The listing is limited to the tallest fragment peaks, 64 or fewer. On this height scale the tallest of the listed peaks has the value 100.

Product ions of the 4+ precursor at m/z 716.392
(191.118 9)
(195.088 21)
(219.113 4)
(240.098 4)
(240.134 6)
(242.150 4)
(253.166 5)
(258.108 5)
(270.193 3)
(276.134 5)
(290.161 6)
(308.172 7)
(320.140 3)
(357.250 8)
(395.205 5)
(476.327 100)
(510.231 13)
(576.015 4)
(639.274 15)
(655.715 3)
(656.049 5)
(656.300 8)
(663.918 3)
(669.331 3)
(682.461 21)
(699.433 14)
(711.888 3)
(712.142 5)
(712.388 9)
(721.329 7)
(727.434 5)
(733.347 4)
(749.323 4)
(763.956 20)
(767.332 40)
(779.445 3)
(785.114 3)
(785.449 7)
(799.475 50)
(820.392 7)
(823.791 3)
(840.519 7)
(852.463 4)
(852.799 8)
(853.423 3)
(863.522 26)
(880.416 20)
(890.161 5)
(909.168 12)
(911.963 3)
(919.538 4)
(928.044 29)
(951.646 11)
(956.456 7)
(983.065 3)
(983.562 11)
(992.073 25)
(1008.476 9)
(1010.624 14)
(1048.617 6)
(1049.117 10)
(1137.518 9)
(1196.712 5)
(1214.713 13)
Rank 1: HGLSDEQIQEKAEAIFDLRPLAIIR
Probability correct: 99%
Chemical formula: C127H208N36O39; Intensity explained: 83%; Bonds covered: 16 of 24; Protein's organism: Chlorobaculum tepidum; Order not fixed by the main ion series: I15-D17, L18-R19, P20-R25
Annotated peaks: 476.327 (y8++), 799.475 (y14++), 767.332 (b7), 928.044 (y16++), 863.522 (y15++), 992.073 (y17++), 682.461 (y6), 195.088 (b2), 763.956 (y13++), 880.416 (b8), 639.274 (b6), 699.433 (y12++), 510.231 (b5), 909.168 (y24+++), 983.562 (y17-NH3++), 951.646 (y8), 1049.117 (y18++ 13C), 1008.476 (b9), 712.388 (prec-NH3++++ 13C), 1137.518 (b10), 852.799 (y22+++ 13C), 956.456 (b17++), 308.172 (b3), 785.449 (y20+++ 13C), 290.161 (b3-H2O), 1048.617 (y18++), 395.205 (b4), 258.108 (int(EQ)), 1196.712 (y10-NH3), 890.161 (y23+++), 712.142 (prec-NH3++++), 852.463 (y22+++), 749.323 (b7-H2O), 733.347 (b13++), 919.538 (y16-NH3++), 576.015 (y15+++), 240.098 (int(EQ-H2O)), 242.150 (int(QI)), 983.065 (y17-H2O++), 711.888 (prec-H2O++++), 320.140 (b6++), 663.918 (y11++), 270.193 (y2-H2O), 785.114 (y20+++)

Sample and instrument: Sample: Chlorobaculum tepidum TLS. Experimental condition: material: whole cell lysate; time: 40 hours post incubation. The enzyme used for digestion was trypsin. Fragmentation type: HCD.